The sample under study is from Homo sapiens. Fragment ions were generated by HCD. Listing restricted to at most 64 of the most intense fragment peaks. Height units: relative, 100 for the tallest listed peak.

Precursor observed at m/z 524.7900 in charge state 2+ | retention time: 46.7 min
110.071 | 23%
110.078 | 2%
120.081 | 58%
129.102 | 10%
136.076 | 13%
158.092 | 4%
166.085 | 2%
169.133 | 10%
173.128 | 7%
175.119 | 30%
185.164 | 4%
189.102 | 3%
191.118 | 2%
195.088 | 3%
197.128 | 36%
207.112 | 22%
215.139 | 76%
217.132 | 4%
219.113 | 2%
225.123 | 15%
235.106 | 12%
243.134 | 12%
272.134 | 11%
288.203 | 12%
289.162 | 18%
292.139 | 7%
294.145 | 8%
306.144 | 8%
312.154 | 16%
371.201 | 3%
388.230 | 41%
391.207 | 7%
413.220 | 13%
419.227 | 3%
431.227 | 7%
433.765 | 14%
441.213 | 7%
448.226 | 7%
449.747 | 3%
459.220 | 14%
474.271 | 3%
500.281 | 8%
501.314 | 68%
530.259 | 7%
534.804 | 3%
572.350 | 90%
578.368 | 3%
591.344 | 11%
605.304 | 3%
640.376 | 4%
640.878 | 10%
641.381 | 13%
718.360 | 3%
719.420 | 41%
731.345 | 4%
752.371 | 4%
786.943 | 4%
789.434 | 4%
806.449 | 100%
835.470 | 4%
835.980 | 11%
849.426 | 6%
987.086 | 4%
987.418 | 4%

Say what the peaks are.
y1+: 175.119
y2+: 289.162
y3+: 388.230
y4+: 501.314
y5+: 572.350
y6+: 719.420
y7+: 806.449
b2+: 243.134
y1-NH3+: 158.092
y2-NH3+: 272.134
y3-NH3+: 371.201
b2-H2O+: 225.123
b3-H2O+: 312.154
b4-H2O+: 459.220
b5-H2O+: 530.259
a2+: 215.139
int FA-CO: 191.118
int SF-CO: 207.112
int FA: 219.113
int SF: 235.106
int SFA: 306.144
int LSFA: 419.227
immonium F: 120.081

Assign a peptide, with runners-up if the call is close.
ELSFALVNR
Certainty: very high
Lower-ranked matches: n/a

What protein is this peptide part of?
Bis(5'-adenosyl)-triphosphatase (FHIT, P49789), residues 20 to 28.

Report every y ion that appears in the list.
y1, y2, y3, y4, y5, y6 and y7.

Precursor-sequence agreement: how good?
Error in ppm: -5.6 (calculated m/z 524.7929).

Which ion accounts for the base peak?
The ion observed at m/z 806.449 is y7+. It represents the last 7 residues (SFALVNR), charge 1+.